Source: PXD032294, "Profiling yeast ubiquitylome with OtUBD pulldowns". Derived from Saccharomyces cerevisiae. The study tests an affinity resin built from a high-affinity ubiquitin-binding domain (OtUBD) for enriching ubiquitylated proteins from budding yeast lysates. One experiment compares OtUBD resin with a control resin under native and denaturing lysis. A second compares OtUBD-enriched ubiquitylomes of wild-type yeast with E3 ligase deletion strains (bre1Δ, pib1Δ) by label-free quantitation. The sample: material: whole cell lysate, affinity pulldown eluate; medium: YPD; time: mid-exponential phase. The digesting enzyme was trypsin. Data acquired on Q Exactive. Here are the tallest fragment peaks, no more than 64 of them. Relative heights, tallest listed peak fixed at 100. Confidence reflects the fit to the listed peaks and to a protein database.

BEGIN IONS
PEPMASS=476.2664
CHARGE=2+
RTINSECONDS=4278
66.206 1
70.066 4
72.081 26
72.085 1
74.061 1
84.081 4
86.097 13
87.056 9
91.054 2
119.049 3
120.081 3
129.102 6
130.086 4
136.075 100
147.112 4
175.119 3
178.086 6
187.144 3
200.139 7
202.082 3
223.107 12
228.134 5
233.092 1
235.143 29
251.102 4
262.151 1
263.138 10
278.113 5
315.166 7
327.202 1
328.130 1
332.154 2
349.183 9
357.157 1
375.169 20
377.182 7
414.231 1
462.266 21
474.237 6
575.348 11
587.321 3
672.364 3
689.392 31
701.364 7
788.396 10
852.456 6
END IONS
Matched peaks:
175.119,y1
262.151,y2
349.183,y3
462.266,y4
575.348,y5
689.392,y6
852.456,y7
263.138,b2
377.182,b3
332.154,y3-NH3
672.364,b6-H2O
235.143,a2
200.139,int NI-CO
228.134,int NI
278.113,int YN
72.081,Imm-V
86.097,Imm-L/I
87.056,Imm-N
136.075,Imm-Y
Matches:
* VYNIISSR [almost certain, 99%]
PTMs: none; Chemical formula: C42H70N12O13; Monoisotopic mass: 950.5185 Da; Intensity explained: 71%; Backbone bonds with an ion: 7 of 7; Protein match: E3 ubiquitin-protein ligase TOM1 (TOM1, Q03280); Protein positions: 2517-2524; Organism: Saccharomyces cerevisiae; Measured neutral mass: 950.518 Da; Residues whose order the peaks leave open: none